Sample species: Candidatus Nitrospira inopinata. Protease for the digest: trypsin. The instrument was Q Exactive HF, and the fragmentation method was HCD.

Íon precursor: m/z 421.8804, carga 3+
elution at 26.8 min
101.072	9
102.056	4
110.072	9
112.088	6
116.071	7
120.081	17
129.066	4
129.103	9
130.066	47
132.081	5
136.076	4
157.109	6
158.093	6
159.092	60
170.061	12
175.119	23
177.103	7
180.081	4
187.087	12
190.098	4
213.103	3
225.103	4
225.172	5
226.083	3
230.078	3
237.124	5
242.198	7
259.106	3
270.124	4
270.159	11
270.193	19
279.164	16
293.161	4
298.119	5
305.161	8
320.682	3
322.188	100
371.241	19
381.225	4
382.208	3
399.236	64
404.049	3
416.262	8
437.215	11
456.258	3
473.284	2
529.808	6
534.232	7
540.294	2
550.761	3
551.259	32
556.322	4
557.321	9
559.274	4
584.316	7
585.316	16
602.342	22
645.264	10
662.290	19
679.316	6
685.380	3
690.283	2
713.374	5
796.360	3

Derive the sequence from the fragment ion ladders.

For the precursor at m/z 421.8804 in charge state 3+, the neutral mass is 1262.619 Da.

Reading from the C-terminal end, the y series starts at water plus a proton (19.018):
y1 175.119: +156.101 = R
y2 322.188: +147.069 = F
y3 437.215: +115.027 = D
y4 551.259: +114.044 = N
y5 679.316: +128.057 = Q
What remains between the final y ion and the whole peptide (MH+)? 584.31 = a gap of unknown composition

b-ion ladder, read starting at the N-terminus, from a single proton (1.007):
b2 270.193: +269.186 = a gap, perhaps L/I + R
b3 399.236: +129.043 = E
b4 585.316: +186.080 = W
b5 713.374: +128.058 = Q

Sequence with mass gaps: <269.186>EWQNDFR.

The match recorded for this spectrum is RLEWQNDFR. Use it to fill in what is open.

Gap 269.186 -> RL (269.185)
Total: 1262.616 Da calculated, 1262.619 Da from the precursor.

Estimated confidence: firm
Labelled peaks:
175.119,y1
322.188,y2
437.215,y3
551.259,y4
679.316,y5
270.193,b2
399.236,b3
585.316,b4
293.161,b4++
713.374,b5
157.109,y1-H2O
158.093,y1-NH3
305.161,y2-NH3
534.232,y4-NH3
662.290,y5-NH3
381.225,b3-H2O
382.208,b3-NH3
242.198,a2
371.241,a3
557.321,a4
685.380,a5
230.078,int(ND)
101.072,imm. Q
102.056,imm. E
112.088,imm. R-NH3
120.081,imm. F
159.092,imm. W